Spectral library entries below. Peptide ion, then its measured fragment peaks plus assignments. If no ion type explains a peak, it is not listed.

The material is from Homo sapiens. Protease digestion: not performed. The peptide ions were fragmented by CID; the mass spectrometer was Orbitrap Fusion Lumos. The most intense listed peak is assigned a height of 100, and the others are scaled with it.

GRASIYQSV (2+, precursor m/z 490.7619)
776.405: 100 b7
432.221: 56 b8(2+)
648.346: 44 b6
423.216: 32 b8-H2O(2+)
205.118: 31 y2
485.283: 30 b5
863.435: 12 b8
315.166: 10 y3-H2O
333.177: 8 y3
388.705: 7 b7(2+)
457.288: 7 a5
496.239: 7 y4
372.198: 3 b4
187.108: 3 y2-H2O
Confidence: 99%